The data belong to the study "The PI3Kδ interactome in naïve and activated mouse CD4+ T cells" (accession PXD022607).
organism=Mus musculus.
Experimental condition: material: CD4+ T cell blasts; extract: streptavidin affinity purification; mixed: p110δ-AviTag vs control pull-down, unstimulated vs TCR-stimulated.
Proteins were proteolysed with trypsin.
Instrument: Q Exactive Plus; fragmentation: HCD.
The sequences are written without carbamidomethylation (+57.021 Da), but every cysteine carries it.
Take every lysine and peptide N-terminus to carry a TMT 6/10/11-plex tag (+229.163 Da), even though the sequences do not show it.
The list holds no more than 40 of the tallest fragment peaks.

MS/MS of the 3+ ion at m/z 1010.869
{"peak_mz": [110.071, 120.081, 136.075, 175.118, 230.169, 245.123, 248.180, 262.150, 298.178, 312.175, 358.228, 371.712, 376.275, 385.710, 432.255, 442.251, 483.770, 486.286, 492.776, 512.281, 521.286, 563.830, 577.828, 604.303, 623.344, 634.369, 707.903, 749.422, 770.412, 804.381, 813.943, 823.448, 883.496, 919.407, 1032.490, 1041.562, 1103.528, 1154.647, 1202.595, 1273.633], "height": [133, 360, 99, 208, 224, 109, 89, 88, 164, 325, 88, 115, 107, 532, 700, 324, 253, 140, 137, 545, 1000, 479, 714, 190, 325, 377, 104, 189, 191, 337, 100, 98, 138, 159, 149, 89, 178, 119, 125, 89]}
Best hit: QQHFLTGLLFTELAVALDAEGDGISR (confident)
Modified residues: only the fixed ones
Elemental formula: C133[13C]4H217N34[15N]O42
Theoretical neutral mass: 3029.6025 Da
Intensity explained: 88%
Bonds covered: 20 of 25
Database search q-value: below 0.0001
Taxon: Mus musculus
Observed mass: 3029.585 Da
Order not shown by the fragments: T11-L13, A19-E20, G21-D22, G23-I24
Ions assigned: 110.071 is immonium H, 120.081 is immonium F, 175.118 is y_1, 230.169 is tag ion, 245.123 is y_2-NH3, 262.150 is y_2, 312.175 is b_3(2+), 358.228 is b_1, 385.710 is b_4(2+), 432.255 is y_4, 442.251 is b_5(2+), 483.770 is b_6-H2O(2+), 486.286 is b_2, 492.776 is b_6(2+), 512.281 is b_7-H2O(2+), 521.286 is b_7(2+), 577.828 is b_8(2+), 604.303 is y_6, 623.344 is b_3, 634.369 is b_9(2+), 707.903 is b_10(2+), 749.422 is b_11-H2O(2+), 770.412 is b_4, 804.381 is y_8, 813.943 is b_12-H2O(2+), 883.496 is b_5, 919.407 is y_9, 1032.490 is y_10, 1041.562 is b_7, 1103.528 is y_11, 1154.647 is b_8, 1202.595 is y_12, 1273.633 is y_13